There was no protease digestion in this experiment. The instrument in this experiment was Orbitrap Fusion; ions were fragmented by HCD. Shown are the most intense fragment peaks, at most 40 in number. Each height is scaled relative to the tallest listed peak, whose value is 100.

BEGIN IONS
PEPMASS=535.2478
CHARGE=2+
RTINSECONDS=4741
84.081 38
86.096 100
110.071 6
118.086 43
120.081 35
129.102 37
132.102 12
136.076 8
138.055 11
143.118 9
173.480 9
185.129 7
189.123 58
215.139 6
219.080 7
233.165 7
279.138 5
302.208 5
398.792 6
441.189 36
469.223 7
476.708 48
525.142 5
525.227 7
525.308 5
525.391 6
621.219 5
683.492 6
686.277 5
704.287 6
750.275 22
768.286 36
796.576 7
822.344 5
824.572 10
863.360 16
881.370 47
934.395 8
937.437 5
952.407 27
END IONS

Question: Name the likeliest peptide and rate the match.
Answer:
1) AM[Oxidation]TEDGFLAV | confident

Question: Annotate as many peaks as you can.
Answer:
86.096 imm L/I
118.086 y1
120.081 imm F
185.129 int. LA
189.123 y2
219.080 b2
302.208 y3
621.219 b6
704.287 b7-CH4SO
750.275 b7-H2O
768.286 b7
863.360 b8-H2O
881.370 b8
934.395 b9-H2O
952.407 b9

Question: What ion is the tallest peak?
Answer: The peak at m/z 86.096 comes from imm L/I, that is, the immonium ion of leucine or isoleucine.

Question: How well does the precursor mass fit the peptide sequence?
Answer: A theoretical m/z of 535.2472 puts the error at +1.2 ppm.

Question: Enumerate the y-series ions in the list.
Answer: y1, y2 and y3.